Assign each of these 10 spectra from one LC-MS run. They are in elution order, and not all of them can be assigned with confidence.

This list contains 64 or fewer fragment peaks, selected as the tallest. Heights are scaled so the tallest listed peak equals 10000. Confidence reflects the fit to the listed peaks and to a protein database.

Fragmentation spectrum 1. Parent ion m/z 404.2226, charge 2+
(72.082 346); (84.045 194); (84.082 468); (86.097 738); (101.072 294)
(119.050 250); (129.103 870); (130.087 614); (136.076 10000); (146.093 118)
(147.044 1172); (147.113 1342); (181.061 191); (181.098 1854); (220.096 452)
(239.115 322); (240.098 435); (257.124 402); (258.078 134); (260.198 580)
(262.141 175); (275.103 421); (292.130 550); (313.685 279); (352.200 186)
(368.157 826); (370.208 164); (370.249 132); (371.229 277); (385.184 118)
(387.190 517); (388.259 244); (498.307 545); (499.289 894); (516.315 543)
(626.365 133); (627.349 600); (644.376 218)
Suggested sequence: YAGDIIR (0.60)
Fragment assignments: 136.076 Imm-Y; 499.289 y4-NH3; 86.097 Imm-L/I; 627.349 y6-NH3; 292.130 b3; 498.307 y4-H2O; 516.315 y4; 313.685 y6-H2O++; 644.376 y6; 626.365 y6-H2O

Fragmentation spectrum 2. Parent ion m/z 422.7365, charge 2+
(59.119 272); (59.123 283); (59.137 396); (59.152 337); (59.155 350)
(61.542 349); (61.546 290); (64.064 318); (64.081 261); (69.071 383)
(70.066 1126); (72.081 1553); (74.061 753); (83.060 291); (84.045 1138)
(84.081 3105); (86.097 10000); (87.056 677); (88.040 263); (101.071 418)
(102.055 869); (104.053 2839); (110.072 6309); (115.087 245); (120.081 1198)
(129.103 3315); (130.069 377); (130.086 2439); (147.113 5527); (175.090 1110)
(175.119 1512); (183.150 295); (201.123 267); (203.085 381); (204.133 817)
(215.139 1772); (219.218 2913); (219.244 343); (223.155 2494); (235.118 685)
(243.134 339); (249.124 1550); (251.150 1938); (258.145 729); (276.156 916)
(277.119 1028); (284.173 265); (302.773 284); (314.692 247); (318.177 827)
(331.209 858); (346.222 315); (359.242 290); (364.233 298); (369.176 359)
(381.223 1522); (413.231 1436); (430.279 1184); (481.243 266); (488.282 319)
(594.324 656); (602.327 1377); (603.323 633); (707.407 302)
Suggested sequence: HLLYNGK (0.99)
Fragment assignments: 86.097 Imm-L/I; 110.072 Imm-H; 147.113 y1; 129.103 y1-H2O; 84.081 Imm-K-NH3; 223.155 a2; 130.086 y1-NH3; 251.150 b2; 318.177 y3; 204.133 y2; 87.056 Imm-N; 594.324 y5; 346.222 b3-H2O; 707.407 y6; 364.233 b3; 481.243 y4

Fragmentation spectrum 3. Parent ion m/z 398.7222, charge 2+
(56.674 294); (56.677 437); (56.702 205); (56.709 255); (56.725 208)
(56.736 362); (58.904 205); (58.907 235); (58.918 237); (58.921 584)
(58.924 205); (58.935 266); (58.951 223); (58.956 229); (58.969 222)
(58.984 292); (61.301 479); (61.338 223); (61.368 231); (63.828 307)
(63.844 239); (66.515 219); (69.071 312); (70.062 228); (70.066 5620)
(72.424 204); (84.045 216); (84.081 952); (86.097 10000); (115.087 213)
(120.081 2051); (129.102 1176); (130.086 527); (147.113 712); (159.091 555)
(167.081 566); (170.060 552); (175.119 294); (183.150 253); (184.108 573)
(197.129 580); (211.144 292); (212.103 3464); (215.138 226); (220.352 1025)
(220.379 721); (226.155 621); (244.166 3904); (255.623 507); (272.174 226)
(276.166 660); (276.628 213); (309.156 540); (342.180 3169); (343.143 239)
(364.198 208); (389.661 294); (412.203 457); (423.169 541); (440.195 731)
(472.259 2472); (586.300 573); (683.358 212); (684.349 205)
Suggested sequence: IPNPMPK (0.99)
Fragment assignments: 86.097 Imm-L/I; 70.066 Imm-P; 244.166 y2; 212.103 int(PN); 342.180 y6++; 472.259 y4; 129.102 y1-H2O; 84.081 Imm-K-NH3; 440.195 int(PNPM); 147.113 y1; 226.155 y2-H2O; 184.108 int(PN-CO); 586.300 y5; 309.156 int(PNP); 130.086 y1-NH3; 211.144 b2; 183.150 a2; 343.143 int(NPM); 683.358 y6

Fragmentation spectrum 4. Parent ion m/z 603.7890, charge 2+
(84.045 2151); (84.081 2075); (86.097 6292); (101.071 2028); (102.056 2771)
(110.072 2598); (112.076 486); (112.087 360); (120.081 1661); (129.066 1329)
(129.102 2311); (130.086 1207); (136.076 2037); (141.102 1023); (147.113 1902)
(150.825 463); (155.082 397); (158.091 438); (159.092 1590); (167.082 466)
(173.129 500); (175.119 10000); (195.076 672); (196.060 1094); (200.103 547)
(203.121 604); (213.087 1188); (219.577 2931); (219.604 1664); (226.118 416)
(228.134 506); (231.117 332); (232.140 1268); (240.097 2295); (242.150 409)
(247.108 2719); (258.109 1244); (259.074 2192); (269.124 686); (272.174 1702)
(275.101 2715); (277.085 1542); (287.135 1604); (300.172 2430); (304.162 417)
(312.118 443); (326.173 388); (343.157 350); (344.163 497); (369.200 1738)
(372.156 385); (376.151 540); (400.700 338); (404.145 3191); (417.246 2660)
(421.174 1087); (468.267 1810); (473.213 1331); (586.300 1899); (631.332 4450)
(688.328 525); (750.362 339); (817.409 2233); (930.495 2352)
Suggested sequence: EM(+15.99)LWYVHGR (0.99)
Fragment assignments: 175.119 y1; 86.097 Imm-L/I; 631.332 y5; 102.056 a1; 110.072 Imm-H; 300.172 int(LW); 930.495 y7; 817.409 y6; 259.074 b2-H2O; 84.045 Imm-E-H2O; 136.076 Imm-Y; 468.267 y4; 369.200 y3; 272.174 int(LW-CO); 159.092 Imm-W; 277.085 b2; 232.140 y2; 213.087 b2-CH4SO; 158.091 y1-NH3; 326.173 b3-CH4SO; 372.156 b3-H2O; 112.087 Imm-R-NH3; 400.700 y6-NH3++

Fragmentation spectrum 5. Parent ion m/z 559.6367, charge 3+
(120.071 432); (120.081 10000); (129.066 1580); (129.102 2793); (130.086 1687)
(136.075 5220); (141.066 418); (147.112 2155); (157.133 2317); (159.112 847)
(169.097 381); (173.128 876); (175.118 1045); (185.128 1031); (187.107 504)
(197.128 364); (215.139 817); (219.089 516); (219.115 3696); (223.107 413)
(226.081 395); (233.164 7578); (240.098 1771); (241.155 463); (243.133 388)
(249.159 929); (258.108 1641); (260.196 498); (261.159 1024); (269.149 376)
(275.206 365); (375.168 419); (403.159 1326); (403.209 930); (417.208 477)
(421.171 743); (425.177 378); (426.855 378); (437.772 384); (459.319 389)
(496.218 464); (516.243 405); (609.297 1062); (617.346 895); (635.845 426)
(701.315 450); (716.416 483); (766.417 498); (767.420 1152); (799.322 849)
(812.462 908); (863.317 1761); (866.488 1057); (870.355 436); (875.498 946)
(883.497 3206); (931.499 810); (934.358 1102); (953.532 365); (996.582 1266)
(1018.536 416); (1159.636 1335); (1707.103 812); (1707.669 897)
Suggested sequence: FIEQYIASEHALKK (0.99)
Fragment assignments: 120.081 Imm-F; 233.164 a2; 136.075 Imm-Y; 883.497 y8; 129.102 y1-H2O; 157.133 int(IA-CO); 147.112 y1; 240.098 int(EQ-H2O); 130.086 y1-NH3; 258.108 int(EQ); 1159.636 y10; 403.159 int(EQY-H2O); 996.582 y9; 185.128 int(IA); 261.159 b2; 812.462 y7; 215.139 int(IE-CO); 421.171 int(EQY); 635.845 y11-NH3++; 243.133 int(IE); 425.177 int(ASEH); 275.206 y2

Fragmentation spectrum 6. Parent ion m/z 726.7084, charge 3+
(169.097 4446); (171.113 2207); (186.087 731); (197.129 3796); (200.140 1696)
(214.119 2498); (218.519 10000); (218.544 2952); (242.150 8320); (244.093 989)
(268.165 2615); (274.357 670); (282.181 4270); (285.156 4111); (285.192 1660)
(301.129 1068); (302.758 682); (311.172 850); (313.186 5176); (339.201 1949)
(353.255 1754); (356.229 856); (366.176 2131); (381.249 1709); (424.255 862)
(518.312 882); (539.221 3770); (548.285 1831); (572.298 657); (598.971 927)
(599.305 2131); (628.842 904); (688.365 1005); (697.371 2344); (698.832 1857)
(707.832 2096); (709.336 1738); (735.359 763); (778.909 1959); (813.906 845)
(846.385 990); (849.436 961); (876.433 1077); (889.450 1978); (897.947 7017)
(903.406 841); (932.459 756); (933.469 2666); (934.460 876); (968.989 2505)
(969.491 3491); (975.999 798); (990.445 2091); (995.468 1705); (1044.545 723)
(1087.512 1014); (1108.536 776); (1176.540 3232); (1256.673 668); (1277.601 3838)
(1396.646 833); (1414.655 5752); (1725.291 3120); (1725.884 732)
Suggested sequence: AAVAAPALVHTSVSGHGIHYGY (0.99)
Fragment assignments: 242.150 b3; 897.947 y17++; 1414.655 y13; 313.186 b4; 282.181 int(PAL); 1277.601 y12; 539.221 y4; 969.491 y19++ iso1; 1176.540 y11; 933.469 y18++; 968.989 y19++; 707.832 y13++; 990.445 y9; 339.201 int(VAAP); 698.832 y13-H2O++; 709.336 y6; 381.249 int(PALV); 285.192 a4; 846.385 y7; 849.436 y16++; 518.312 int(PALVH); 311.172 int(AAPA); 813.906 y15++; 903.406 y8; 1396.646 y13-H2O

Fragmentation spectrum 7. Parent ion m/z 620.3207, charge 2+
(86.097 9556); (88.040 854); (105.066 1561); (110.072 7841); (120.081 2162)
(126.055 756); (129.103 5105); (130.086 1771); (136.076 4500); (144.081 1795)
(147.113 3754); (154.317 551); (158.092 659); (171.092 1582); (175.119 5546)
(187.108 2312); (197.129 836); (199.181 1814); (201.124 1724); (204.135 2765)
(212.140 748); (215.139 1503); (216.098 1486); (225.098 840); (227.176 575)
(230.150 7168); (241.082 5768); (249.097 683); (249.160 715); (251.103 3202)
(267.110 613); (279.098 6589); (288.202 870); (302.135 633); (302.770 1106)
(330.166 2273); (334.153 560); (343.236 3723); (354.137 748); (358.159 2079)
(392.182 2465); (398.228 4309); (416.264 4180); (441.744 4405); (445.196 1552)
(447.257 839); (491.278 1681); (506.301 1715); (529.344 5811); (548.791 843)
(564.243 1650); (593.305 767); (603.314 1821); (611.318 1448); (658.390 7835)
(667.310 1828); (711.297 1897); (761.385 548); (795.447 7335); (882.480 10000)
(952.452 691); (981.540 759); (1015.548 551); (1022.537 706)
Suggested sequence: (+42.01)-TDVSHELGALR (0.99)
Fragment assignments: 882.480 y8; 86.097 Imm-L/I; 110.072 Imm-H; 658.390 y6; 795.447 y7; 529.344 y5; 241.082 b2-H2O; 175.119 y1; 441.744 y8++; 398.228 y7++; 416.264 y4; 187.108 int(VS); 330.166 a3; 358.159 b3; 711.297 b6; 491.278 y9++; 564.243 b5-H2O; 445.196 b4; 611.318 precursor-H2O++; 288.202 y2; 88.040 Imm-D; 548.791 y10++; 225.098 int(SH); 981.540 y9; 249.097 int(HE-H2O); 158.092 y1-NH3; 302.135 int(DVS); 267.110 int(HE)

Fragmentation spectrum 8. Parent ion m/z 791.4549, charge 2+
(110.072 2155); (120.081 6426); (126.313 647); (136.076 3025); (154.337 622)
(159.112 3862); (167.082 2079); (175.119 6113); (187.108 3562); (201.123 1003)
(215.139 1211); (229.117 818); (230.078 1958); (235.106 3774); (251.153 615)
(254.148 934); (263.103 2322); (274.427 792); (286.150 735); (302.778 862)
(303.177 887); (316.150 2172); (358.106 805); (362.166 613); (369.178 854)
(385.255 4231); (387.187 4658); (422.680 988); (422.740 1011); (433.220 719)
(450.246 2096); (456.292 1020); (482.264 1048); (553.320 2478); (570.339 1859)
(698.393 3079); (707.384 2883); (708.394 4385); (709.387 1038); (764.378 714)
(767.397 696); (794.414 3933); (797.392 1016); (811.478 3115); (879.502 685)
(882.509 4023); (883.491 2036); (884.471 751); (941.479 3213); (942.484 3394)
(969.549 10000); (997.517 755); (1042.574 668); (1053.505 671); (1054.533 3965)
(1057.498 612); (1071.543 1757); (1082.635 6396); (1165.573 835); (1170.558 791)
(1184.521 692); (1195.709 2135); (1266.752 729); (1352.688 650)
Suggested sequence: SVEALLSALQNAPLR (0.99)
Fragment assignments: 969.549 y9; 1082.635 y10; 175.119 y1; 387.187 b4; 385.255 y3; 882.509 y8; 159.112 a2; 187.108 b2; 811.478 y7; 698.393 y6; 316.150 b3; 1195.709 y11; 570.339 y5; 482.264 b5-H2O; 456.292 y4; 201.123 int(LS); 369.178 b4-H2O; 229.117 int(VE); 1266.752 y12

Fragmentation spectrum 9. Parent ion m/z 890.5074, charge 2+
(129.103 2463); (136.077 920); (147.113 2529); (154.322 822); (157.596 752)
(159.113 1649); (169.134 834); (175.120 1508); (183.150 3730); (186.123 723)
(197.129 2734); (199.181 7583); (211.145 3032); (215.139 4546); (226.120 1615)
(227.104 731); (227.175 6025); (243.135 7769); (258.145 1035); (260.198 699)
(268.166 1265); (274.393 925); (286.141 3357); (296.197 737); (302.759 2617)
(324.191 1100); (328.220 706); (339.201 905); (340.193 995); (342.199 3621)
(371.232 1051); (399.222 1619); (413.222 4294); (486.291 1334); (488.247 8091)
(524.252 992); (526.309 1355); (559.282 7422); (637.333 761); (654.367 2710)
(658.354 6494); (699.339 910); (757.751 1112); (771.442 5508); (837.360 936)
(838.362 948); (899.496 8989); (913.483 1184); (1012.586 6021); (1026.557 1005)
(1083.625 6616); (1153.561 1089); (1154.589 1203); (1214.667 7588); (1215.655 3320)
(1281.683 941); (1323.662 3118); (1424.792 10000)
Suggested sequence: LLEPIMALQIVAPSER (0.99)
Fragment assignments: 1424.792 y13; 899.496 y8; 488.247 y4; 243.135 int(LE); 1214.667 y11; 199.181 a2; 559.282 y5; 1083.625 y10; 658.354 y6; 227.175 b2; 1012.586 y9; 771.442 y7; 215.139 int(LE-CO); 413.222 int(PIMA); 183.150 int(PI-CO); 211.145 int(PI); 654.367 int(PIMALQ); 175.120 y1; 526.309 int(PIMAL); 268.166 int(VAP); 227.104 int(EP); 328.220 a3

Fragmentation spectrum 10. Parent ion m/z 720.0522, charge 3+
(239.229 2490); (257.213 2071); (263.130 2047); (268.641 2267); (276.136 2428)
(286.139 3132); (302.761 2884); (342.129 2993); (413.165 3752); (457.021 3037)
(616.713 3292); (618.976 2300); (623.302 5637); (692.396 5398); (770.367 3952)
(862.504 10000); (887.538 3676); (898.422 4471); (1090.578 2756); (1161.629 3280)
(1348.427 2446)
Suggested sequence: DPEAPIFQVADIGIVADLFK (0.90)
Fragment assignments: 862.504 y8; 623.302 b6; 692.396 y6; 898.422 b8; 770.367 b7; 413.165 b4; 1161.629 y11; 286.139 int(VAD); 342.129 b3

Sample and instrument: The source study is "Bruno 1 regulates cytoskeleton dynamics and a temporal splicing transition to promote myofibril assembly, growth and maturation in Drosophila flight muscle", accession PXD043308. The sample material stems from Drosophila melanogaster. Recorded for this sample: material: flight muscle. The peptides result from digestion with trypsin. Instrument: Q Exactive HF, HCD.